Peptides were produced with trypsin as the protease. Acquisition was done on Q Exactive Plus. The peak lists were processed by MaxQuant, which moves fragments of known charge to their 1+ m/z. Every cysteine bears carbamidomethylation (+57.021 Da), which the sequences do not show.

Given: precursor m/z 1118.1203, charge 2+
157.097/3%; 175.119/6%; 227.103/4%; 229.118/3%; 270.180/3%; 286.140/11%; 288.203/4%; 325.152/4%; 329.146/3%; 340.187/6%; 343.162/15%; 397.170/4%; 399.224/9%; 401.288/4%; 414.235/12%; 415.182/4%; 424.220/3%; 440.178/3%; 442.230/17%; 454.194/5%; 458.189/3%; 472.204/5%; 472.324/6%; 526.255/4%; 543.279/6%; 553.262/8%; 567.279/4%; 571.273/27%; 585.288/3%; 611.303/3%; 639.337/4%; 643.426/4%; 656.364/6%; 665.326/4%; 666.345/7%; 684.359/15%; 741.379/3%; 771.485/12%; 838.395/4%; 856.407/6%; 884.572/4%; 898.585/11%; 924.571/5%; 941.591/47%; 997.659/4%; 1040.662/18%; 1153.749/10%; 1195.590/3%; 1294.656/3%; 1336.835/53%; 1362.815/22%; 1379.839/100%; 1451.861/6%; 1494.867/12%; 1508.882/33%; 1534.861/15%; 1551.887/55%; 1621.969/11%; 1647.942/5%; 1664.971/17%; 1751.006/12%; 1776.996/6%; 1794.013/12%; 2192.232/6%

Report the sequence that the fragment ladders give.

The neutral mass is 2234.226 Da for the 2+ precursor at m/z 1118.1203.

y ladder, starting at 19.018 for water plus a proton, read from the C-terminus:
y1 175.119: +156.101 = R
y2 288.203: +113.084 = L/I
y3 401.288: +113.085 = L/I
y4 472.324: +71.036 = A
y5 643.426: +171.102 = K(+43.01)
y6 771.485: +128.059 = Q
y7 884.572: +113.087 = L/I
y8 941.591: +57.019 = G
y9 1040.662: +99.071 = V
y10 1153.749: +113.087 = L/I
y12 1379.839: +226.090 = a gap, perhaps E + P
y13 1494.867: +115.028 = D
y14 1551.887: +57.020 = G
y15 1664.971: +113.084 = L/I
y16 1794.013: +129.042 = E
Last y ion to whole peptide (MH+): 441.22 = residues left unassigned

b series, N-terminal end first, starting from the mass of a proton (1.007):
b 286.140: +285.133 = a gap, perhaps E + R, or V + W
b 343.162: +57.022 = G
b 442.230: +99.068 = V
b 571.273: +129.043 = E
b 684.359: +113.086 = L/I
b 741.379: +57.020 = G
b 856.407: +115.028 = D
b 1195.590: +339.183 = residues left unassigned
b 1294.656: +99.066 = V

Reading, N- to C-terminus: [285.133]GVELGD[226.090]LVGLQK(+43.01)ALLR (unresolved stretches are given as masses). L stands for leucine or isoleucine, which have the same mass.

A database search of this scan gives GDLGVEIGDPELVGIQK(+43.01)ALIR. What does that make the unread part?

Gap 285.133 -> GDL (285.132)
Gap 226.090 -> PE (226.095)
Its calculated mass is 2234.227 Da, and the precursor gives 2234.226.

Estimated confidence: 90%
Fragment matches: y1 at 175.12; y2 at 288.20; y3 at 401.29; y4 at 472.32; y5 at 643.43; y6 at 771.49; y7 at 884.57; y8 at 941.59; y9 at 1040.66; y10 at 1153.75; y12 at 1379.84; y13 at 1494.87; y14 at 1551.89; y15 at 1664.97; y16 at 1794.01; b3 at 286.14; b4 at 343.16; b5 at 442.23; b6 at 571.27; b7 at 684.36; b8 at 741.38; b9 at 856.41; b12 at 1195.59; b13 at 1294.66; y8-NH3 at 924.57; y12-NH3 at 1362.82; y14-NH3 at 1534.86; y15-NH3 at 1647.94; y16-NH3 at 1777.00; b4-H2O at 325.15; b5-H2O at 424.22; b6-H2O at 553.26; b7-H2O at 666.35; b9-H2O at 838.40; a5 at 414.24; a6 at 543.28; a7 at 656.36; internal GV at 157.10; internal PE at 227.10; internal DL at 229.12; internal LGV at 270.18; internal PEL at 340.19; internal LGVE at 399.22; internal EIGD at 415.18